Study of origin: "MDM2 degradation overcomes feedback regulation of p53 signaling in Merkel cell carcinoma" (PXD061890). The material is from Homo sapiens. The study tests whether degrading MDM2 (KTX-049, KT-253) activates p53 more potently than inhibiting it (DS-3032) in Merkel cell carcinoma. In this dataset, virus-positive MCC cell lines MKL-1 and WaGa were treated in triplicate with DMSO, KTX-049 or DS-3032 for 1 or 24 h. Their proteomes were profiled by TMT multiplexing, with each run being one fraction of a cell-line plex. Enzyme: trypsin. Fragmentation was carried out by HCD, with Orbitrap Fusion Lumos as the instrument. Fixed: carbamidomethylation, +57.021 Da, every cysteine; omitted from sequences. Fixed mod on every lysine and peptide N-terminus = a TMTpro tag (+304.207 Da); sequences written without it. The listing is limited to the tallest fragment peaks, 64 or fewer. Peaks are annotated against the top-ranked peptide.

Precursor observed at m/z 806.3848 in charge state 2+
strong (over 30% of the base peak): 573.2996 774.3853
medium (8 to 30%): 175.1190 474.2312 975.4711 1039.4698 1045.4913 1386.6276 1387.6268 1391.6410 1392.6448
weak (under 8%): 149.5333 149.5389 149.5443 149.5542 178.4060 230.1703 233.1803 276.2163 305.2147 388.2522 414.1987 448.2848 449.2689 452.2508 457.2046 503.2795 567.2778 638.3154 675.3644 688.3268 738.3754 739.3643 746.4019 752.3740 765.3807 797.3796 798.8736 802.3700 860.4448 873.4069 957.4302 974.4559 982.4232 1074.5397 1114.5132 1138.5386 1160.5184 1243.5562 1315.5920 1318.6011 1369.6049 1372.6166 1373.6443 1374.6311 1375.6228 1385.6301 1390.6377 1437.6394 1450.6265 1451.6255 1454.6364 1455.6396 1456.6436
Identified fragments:
175.12 → y1
474.23 → y4
573.30 → y5
688.33 → y6
802.37 → y7
873.41 → y8
974.46 → y9
1045.49 → y10
1160.52 → y11
452.25 → b1
567.28 → b2
638.32 → b3
739.36 → b4
1039.47 → b7
1138.54 → b8
1437.64 → b11
457.20 → y4-NH3
957.43 → y9-NH3
503.28 → b2-CH4SO
675.36 → b4-CH4SO
746.40 → b5-CH4SO
860.44 → b6-CH4SO
975.47 → b7-CH4SO
1074.54 → b8-CH4SO
1373.64 → b11-CH4SO
774.39 → prec-CH4SO²⁺
797.38 → prec-H2O²⁺
305.21 → tag ion
Match: M[Oxidation]DATANDVPSDR (near certain)
PTMs: oxidation on M1
Precursor mass error: +1.2 ppm
Intensity explained: 69%
Bonds covered: 9 of 11
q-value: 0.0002
Source protein: Protein disulfide-isomerase A4 (PDIA4, P13667)
Protein positions: 583-594
Protein's organism: Homo sapiens
Measured neutral mass: 1610.755 Da